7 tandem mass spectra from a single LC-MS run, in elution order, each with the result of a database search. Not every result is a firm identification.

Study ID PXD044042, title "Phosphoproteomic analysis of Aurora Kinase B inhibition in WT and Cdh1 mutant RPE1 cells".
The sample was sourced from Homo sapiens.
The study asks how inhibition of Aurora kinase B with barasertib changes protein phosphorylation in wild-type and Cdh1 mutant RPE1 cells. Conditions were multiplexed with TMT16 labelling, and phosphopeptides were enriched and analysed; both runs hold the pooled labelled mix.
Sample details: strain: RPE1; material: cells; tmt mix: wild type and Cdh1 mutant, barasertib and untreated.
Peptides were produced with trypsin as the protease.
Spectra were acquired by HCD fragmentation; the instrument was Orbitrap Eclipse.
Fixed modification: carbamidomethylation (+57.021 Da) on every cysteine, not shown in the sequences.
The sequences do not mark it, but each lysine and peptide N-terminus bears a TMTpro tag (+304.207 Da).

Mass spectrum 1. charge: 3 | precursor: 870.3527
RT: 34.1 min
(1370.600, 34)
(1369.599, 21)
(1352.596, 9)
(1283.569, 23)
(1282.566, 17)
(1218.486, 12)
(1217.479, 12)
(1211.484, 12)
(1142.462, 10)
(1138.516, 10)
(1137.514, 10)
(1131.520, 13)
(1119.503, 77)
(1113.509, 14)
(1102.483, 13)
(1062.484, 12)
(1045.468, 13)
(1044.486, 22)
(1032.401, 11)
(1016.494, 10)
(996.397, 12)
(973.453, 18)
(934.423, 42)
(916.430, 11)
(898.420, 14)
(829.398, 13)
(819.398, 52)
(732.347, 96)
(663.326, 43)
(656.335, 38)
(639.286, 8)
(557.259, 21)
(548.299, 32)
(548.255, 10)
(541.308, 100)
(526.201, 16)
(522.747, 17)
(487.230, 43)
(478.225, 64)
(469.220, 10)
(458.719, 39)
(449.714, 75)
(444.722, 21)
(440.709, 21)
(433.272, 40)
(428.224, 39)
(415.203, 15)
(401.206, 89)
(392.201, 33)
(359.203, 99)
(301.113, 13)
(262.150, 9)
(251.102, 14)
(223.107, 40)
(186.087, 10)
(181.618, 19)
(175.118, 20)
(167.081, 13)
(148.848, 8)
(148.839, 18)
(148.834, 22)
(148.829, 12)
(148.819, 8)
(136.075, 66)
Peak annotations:
| m/z | ion |
|---|---|
| 175.118 | y(1) +R |
| 262.150 | y(2) +S |
| 359.203 | y(3) +P |
| 526.201 | y(4) +S(+79.97) |
| 639.286 | y(5) +L |
| 1032.401 | y(8) +DYD |
| 1217.479 | y(10) +GQ |
| 433.272 | b(1) +Q |
| 548.299 | b(2) +D |
| 663.326 | b(3) +D |
| 1142.462 | b(8) |
| 428.224 | y(4)-98 |
| 541.308 | y(5)-98 |
| 656.335 | y(6)-98 |
| 819.398 | y(7)-98 |
| 934.423 | y(8)-98 |
| 1062.484 | y(9)-98 |
| 1119.503 | y(10)-98 |
| 1282.566 | y(11)-98 |
| 1369.599 | y(12)-98 |
| 732.347 | b(4)-98 |
| 829.398 | b(5)-98 |
| 916.430 | b(6)-98 |
| 996.397 | b(6)-18 |
| 973.453 | b(7)-98 |
| 1044.486 | b(8)-98 |
| 1131.520 | b(9)-98 |
| 1211.484 | b(9)-18 |
| 186.087 | internal GQ |
| 223.107 | internal SY-28 |
| 251.102 | internal SY |
| 301.113 | internal GQD |
| 136.075 | imm Y |
| 1218.486 | y(10) 13C |
| 1283.569 | y(11)-98 13C |
| 1370.600 | y(12)-98 13C |
Peptide call: QDDS(+79.97)PSGASYGQDYDLS(+79.97)PSR
Estimated probability: 99%
Protein match: Cyclin-dependent kinase 12 (CDK12, Q9NYV4)
Organism: Homo sapiens

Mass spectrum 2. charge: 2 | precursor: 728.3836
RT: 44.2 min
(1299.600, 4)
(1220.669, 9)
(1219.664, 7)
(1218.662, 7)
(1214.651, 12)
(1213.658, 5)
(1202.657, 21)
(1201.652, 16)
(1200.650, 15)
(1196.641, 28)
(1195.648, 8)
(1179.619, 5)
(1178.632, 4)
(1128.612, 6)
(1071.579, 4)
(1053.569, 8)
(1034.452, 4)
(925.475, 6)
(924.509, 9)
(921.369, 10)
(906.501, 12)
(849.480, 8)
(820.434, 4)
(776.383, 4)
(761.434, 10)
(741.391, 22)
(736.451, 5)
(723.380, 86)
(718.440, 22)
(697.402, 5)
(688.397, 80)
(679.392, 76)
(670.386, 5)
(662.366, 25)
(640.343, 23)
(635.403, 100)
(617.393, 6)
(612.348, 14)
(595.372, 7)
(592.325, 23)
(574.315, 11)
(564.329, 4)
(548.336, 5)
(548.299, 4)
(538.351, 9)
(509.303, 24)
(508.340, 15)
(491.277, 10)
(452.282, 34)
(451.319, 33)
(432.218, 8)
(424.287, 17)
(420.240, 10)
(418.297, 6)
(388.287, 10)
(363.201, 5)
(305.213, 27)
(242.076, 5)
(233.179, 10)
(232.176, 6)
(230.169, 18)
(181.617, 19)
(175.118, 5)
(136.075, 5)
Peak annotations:
| m/z | ion |
|---|---|
| 451.319 | y(1) +K |
| 538.351 | y(2) +S |
| 635.403 | y(3) +P |
| 452.282 | b(1) +F |
| 509.303 | b(2) +G |
| 640.343 | b(3) +M |
| 617.393 | y(3)-18 |
| 718.440 | y(4)-98 |
| 849.480 | y(5)-98 |
| 906.501 | y(6)-98 |
| 723.380 | b(4)-98 |
| 820.434 | b(5)-98 |
| 424.287 | a(1) |
| 612.348 | a(3) |
| 679.392 | parent-98^2 |
| 305.213 | tag ion |
Peptide call: FGMT(+79.97)PSK
Estimated probability: 99%
Protein match: Transitional endoplasmic reticulum ATPase (VCP, P55072)
Organism: Homo sapiens

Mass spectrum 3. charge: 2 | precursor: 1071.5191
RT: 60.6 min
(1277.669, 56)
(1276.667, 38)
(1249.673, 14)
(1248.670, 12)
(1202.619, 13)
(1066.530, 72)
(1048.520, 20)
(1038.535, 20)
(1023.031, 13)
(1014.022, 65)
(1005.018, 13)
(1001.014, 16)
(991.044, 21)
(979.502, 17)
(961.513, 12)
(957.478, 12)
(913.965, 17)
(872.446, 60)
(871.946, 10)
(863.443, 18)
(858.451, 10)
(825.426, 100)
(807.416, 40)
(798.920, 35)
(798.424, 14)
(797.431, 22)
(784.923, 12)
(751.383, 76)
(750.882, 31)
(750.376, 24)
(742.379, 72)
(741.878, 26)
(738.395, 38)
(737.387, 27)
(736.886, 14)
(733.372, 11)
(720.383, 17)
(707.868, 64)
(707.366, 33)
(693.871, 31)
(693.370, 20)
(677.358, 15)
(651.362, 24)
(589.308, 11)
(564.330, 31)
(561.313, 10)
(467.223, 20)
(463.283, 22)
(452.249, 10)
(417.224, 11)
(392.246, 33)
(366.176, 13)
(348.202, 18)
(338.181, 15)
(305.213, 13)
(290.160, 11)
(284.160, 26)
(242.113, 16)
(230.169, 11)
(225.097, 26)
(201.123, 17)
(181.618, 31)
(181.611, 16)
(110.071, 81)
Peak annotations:
| m/z | ion |
|---|---|
| 392.246 | b(1) +S |
| 463.283 | b(2) +A |
| 564.330 | b(3) +T |
| 651.362 | b(4) +S |
| 738.395 | b(5) +S |
| 825.426 | b(6) +S |
| 979.502 | b(8) +PG |
| 1066.530 | b(9) +S |
| 1276.667 | b(11) +PL |
| 707.366 | b(12)^2 +H |
| 201.123 | y(2)-18 |
| 720.383 | b(5)-18 |
| 807.416 | b(6)-18 |
| 1048.520 | b(9)-18 |
| 741.878 | b(13)-98^2 |
| 798.424 | b(14)-98^2 |
| 797.431 | a(6) |
| 1038.535 | a(9) |
| 1248.670 | a(11) |
| 242.113 | internal SPG |
| 348.202 | internal PLH |
| 452.249 | internal PGSPL |
| 589.308 | internal PGSPLH |
| 110.071 | imm H |
| 305.213 | tag ion |
| 1249.673 | a(11) 13C |
| 1277.669 | b(11) 13C |
Peptide call: SATSSSPGSPLHS(+79.97)LETSL
Estimated probability: 85%
Other contenders: SATSSSPGSPIHS(+79.97)LETSL - 5%; SATSSSPGSPLHSLETS(+79.97)L - 5%

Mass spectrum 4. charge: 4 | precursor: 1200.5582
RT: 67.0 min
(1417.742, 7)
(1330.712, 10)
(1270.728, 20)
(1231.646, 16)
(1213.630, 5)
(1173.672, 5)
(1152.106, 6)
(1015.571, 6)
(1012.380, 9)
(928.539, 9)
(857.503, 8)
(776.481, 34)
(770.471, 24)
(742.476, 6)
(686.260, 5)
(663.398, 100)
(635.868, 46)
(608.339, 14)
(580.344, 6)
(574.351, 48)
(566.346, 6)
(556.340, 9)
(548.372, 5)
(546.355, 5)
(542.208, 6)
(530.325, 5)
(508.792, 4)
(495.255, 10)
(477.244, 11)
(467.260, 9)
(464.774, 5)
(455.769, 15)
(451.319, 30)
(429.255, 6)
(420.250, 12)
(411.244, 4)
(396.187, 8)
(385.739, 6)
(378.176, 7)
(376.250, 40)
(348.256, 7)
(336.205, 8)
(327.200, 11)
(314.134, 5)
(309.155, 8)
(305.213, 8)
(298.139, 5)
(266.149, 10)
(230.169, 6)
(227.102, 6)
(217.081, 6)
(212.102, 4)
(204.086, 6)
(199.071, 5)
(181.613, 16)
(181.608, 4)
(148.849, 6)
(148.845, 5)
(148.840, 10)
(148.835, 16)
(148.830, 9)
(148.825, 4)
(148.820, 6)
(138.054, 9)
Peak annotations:
| m/z | ion |
|---|---|
| 451.319 | y(1) +K |
| 566.346 | y(2) +D |
| 663.398 | y(3) +P |
| 776.481 | y(4) +L |
| 1173.672 | y(8) |
| 1270.728 | y(9) +P |
| 635.868 | y(9)^2 |
| 376.250 | b(1) +A |
| 574.351 | b(3) +PT |
| 770.471 | b(5) +PV |
| 857.503 | b(6) +S |
| 928.539 | b(7) +A |
| 1015.571 | b(8) +S |
| 1231.646 | b(10) +SE |
| 1330.712 | b(11) +V |
| 1417.742 | b(12) +S |
| 556.340 | b(3)-18 |
| 1213.630 | b(10)-18 |
| 348.256 | a(1) |
| 546.355 | a(3) |
| 742.476 | a(5) |
| 199.071 | internal SE-18 |
| 212.102 | internal PN |
| 217.081 | internal SE |
| 227.102 | internal PE |
| 298.139 | internal PAE |
| 309.155 | internal PPN |
| 314.134 | internal SPE |
| 396.187 | internal PPNS |
| 495.255 | internal PPNSV |
| 542.208 | internal PAEED |
| 608.339 | internal PPNSVL |
| 686.260 | internal PESQED |
| 305.213 | tag ion |
Peptide call: APTPVSASSEVSPESQEDSET(+79.97)PAEEDSGSEQPPNSVLPDK
Estimated probability: 30%
Other contenders: APTPVSASSEVSPES(+79.97)QEDSETPAEEDSGSEQPPNSVLPDK - 15%; APTPVSASSEVSPESQEDS(+79.97)ETPAEEDSGSEQPPNSVLPDK - 15%; APTPVSASSEVSPESQEDSETPAEEDS(+79.97)GSEQPPNSVLPDK - 10%

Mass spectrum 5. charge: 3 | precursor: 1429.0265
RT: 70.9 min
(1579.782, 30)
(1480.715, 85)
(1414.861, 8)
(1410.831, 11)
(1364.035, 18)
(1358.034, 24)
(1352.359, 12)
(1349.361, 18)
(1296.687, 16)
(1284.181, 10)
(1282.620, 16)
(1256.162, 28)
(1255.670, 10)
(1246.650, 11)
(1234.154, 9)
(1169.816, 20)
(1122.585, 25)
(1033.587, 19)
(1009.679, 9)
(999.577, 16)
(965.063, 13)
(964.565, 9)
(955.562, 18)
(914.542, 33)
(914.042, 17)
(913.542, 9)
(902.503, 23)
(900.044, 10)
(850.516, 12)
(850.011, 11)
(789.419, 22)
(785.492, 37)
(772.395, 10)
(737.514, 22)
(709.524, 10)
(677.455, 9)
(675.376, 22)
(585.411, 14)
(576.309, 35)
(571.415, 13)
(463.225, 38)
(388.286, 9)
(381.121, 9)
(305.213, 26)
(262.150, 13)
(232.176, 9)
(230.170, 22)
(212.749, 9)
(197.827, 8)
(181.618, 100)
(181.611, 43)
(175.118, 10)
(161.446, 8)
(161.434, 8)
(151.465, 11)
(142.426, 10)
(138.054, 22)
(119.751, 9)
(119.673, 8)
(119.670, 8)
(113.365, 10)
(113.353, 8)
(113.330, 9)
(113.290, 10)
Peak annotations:
| m/z | ion |
|---|---|
| 175.118 | y(1) +R |
| 262.150 | y(2) +S |
| 463.225 | y(4) +SN |
| 576.309 | y(5) +L |
| 675.376 | y(6) +V |
| 789.419 | y(7) +N |
| 902.503 | y(8) +L |
| 1122.585 | y(10) +GY |
| 1282.620 | y(11) +C |
| 1480.715 | y(13) +PT |
| 1579.782 | y(14) +V |
| 737.514 | b(1) +K |
| 1169.816 | b(2) +K |
| 585.411 | b(2)^2 |
| 677.455 | b(4)^2 +PS |
| 785.492 | b(6)^2 +TD |
| 850.011 | b(7)^2 +E |
| 914.042 | b(8)^2 +Q |
| 964.565 | b(9)^2 +T |
| 772.395 | y(7)-17 |
| 955.562 | b(9)-18^2 |
| 709.524 | a(1) |
| 381.121 | internal CGY |
| 305.213 | tag ion |
| 850.516 | b(7)^2 13C |
| 914.542 | b(8)^2 13C |
| 965.063 | b(9)^2 13C |
Peptide call: KKPSTDEQTS(+79.97)S(+79.97)AEEDVPTCGYLNVLSNSR
Estimated probability: 60%
Other contenders: KKPSTDEQT(+79.97)SS(+79.97)AEEDVPTCGYLNVLSNSR - 20%; KKPSTDEQT(+79.97)S(+79.97)SAEEDVPTCGYLNVLSNSR - 15%
Protein match: Actin filament-associated protein 1 (AFAP1, Q8N556)
Organism: Homo sapiens

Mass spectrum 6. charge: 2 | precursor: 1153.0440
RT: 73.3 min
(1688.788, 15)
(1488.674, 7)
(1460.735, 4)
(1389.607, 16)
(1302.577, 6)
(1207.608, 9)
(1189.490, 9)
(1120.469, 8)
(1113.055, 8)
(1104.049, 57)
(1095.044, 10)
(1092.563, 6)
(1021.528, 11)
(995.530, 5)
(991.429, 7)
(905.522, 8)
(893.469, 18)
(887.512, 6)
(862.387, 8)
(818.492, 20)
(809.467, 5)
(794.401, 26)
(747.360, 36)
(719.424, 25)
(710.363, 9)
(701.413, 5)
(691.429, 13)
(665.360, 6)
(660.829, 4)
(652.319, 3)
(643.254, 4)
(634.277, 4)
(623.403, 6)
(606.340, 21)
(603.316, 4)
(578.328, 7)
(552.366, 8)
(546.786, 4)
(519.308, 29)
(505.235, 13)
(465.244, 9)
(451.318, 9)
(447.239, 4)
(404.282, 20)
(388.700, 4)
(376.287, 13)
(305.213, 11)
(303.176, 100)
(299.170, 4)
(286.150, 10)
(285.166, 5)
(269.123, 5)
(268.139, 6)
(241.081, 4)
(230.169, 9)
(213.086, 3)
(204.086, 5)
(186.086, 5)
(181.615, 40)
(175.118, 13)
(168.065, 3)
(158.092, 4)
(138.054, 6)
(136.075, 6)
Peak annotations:
| m/z | ion |
|---|---|
| 175.118 | y(1) +R |
| 303.176 | y(2) +Q |
| 505.235 | y(4) +SD |
| 634.277 | y(5) +E |
| 747.360 | y(6) +L |
| 862.387 | y(7) +D |
| 991.429 | y(8) +E |
| 1120.469 | y(9) +E |
| 404.282 | b(1) +V |
| 519.308 | b(2) +D |
| 606.340 | b(3) +S |
| 719.424 | b(4) +L |
| 818.492 | b(5) +V |
| 905.522 | b(6) +S |
| 158.092 | y(1)-17 |
| 285.166 | y(2)-18 |
| 286.150 | y(2)-17 |
| 1189.490 | y(10)-98 |
| 1302.577 | y(11)-98 |
| 1389.607 | y(12)-98 |
| 1488.674 | y(13)-98 |
| 1688.788 | y(15)-98 |
| 701.413 | b(4)-18 |
| 887.512 | b(6)-18 |
| 1460.735 | b(11)-98 |
| 376.287 | a(1) |
| 691.429 | a(4) |
| 1104.049 | parent-98^2 |
| 305.213 | tag ion |
Peptide call: VDSLVSLS(+79.97)EEDLESDQR
Estimated probability: 99%
Protein match: A-kinase anchor protein 13 (AKAP13, Q12802)
Organism: Homo sapiens

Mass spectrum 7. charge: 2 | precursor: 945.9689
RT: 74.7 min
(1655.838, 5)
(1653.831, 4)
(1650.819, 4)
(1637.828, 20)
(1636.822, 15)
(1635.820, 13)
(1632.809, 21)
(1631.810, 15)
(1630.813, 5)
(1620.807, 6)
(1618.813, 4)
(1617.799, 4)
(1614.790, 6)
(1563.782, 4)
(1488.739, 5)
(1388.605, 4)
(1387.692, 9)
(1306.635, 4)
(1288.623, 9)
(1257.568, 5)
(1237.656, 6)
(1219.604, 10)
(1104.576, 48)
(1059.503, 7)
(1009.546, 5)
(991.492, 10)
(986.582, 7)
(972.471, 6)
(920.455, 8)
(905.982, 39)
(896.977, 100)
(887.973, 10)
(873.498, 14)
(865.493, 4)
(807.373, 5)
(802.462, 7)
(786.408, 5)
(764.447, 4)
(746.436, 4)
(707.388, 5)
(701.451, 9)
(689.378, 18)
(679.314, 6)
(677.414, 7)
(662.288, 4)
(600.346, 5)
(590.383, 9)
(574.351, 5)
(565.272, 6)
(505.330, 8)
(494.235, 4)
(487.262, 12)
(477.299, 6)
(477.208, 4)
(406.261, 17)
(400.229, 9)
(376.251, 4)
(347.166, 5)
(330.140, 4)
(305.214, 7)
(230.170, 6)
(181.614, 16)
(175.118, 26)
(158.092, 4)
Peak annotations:
| m/z | ion |
|---|---|
| 175.118 | y(1) +R |
| 347.166 | y(3) +GD |
| 494.235 | y(4) +F |
| 565.272 | y(5) +A |
| 679.314 | y(6) +N |
| 807.373 | y(7) +Q |
| 920.455 | y(8) +L |
| 991.492 | y(9) +A |
| 1104.576 | y(10) +L |
| 1219.604 | y(11) +D |
| 406.261 | b(1) +T |
| 505.330 | b(2) +V |
| 158.092 | y(1)-17 |
| 330.140 | y(3)-17 |
| 477.208 | y(4)-17 |
| 662.288 | y(6)-17 |
| 1288.623 | y(12)-98 |
| 1387.692 | y(13)-98 |
| 574.351 | b(3)-98 |
| 689.378 | b(4)-98 |
| 802.462 | b(5)-98 |
| 873.498 | b(6)-98 |
| 986.582 | b(7)-98 |
| 896.977 | parent-98^2 |
| 305.214 | tag ion |
Peptide call: TVS(+79.97)DLALQNAFGDR
Estimated probability: 99%
Protein match: Prickle-like protein 2 (PRICKLE2, Q7Z3G6)
Organism: Homo sapiens